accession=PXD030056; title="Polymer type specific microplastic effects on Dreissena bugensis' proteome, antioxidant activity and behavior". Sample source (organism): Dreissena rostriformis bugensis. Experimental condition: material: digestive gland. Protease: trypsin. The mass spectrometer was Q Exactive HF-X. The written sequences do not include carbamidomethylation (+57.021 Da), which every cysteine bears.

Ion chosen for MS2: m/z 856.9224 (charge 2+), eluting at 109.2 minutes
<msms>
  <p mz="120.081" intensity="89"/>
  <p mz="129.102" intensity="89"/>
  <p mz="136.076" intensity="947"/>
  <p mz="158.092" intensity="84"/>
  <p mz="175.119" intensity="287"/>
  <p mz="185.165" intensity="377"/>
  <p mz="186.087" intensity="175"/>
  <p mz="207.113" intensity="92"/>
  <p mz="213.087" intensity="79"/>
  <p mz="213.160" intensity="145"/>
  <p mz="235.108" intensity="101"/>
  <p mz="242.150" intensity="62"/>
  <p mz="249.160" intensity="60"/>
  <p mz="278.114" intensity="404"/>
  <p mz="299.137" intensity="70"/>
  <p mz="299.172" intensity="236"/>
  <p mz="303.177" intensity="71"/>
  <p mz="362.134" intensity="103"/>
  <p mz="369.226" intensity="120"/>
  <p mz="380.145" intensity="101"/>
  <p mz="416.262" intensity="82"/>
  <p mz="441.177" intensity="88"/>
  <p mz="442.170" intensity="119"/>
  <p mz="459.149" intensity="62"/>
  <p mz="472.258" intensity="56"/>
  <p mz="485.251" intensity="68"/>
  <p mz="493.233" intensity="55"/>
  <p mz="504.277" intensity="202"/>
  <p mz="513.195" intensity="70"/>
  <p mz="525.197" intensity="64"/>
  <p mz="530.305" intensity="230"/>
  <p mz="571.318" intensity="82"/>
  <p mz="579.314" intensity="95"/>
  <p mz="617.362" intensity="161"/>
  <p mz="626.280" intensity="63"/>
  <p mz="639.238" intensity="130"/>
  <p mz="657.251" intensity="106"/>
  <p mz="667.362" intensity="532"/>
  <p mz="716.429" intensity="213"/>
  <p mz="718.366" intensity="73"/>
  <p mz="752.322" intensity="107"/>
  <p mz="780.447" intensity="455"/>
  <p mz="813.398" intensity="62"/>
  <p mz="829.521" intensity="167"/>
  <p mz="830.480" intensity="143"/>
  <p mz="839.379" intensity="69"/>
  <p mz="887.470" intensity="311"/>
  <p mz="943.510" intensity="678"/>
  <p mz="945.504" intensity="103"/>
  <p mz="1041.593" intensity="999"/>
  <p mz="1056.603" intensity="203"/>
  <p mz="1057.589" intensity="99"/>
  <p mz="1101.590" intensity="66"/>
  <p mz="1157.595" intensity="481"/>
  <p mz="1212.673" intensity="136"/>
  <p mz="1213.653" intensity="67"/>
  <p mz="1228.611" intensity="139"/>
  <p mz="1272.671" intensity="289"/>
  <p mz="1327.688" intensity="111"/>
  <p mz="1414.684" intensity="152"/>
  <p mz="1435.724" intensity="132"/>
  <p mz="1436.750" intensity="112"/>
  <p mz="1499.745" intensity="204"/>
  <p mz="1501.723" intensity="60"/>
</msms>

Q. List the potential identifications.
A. NAIWAPDDKFWPPR 0.90

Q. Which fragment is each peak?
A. y1 175.119, y3 369.226, y7 945.504, y10 1228.611, y11 1414.684, b2 186.087, b3 299.172, b4 485.251, a2 158.092, imm. F 120.081

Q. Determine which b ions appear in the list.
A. b2, b3 and b4.

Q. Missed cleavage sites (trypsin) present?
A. No cut occurred after K9, so the count is 1.

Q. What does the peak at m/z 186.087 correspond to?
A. What appears at m/z 186.087 is b2, namely the first 2 residues (NA), charge 1+.